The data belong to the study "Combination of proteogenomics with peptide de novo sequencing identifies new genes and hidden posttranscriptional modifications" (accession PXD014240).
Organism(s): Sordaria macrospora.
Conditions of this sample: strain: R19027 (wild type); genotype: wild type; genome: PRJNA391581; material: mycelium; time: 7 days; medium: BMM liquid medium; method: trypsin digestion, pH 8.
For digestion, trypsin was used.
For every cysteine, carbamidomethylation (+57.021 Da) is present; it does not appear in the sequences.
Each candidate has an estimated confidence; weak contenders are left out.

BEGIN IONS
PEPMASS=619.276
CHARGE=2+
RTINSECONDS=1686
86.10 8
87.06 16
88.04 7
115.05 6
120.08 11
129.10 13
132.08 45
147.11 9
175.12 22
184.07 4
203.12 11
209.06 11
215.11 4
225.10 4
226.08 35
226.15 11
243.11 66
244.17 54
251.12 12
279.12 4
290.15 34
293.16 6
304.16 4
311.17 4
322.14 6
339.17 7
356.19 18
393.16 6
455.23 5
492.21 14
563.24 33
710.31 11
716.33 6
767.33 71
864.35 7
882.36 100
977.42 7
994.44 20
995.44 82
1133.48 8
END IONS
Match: NQLDGFASDDR
Conf.: 0.99
Next best: none
Modifications: none
Molecular formula: C50H76N16O21
Calculated monoisotopic mass: 1236.5371 Da
Explained intensity: 69%
Backbone bonds with an ion: 8 of 10
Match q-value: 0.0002
Protein match: 26S proteasome regulatory subunit 6A (SMACR_07333, A0A8S8ZH55)
Residues whose order the peaks leave open: N1-Q2, S8-D9
Assignments: L/I immonium (86.10); a1 (87.06); D immonium (88.04); F immonium (120.08); y1 (175.12); a2 (215.11); b2-H2O (225.10); b2-NH3 (226.08); b2 (243.11); y2 (290.15); b3-NH3 (339.17); b3 (356.19); y4 (492.21); y5 (563.24); y6 (710.31); y7 (767.33); y8-H2O (864.35); y8 (882.36); y9 (995.44)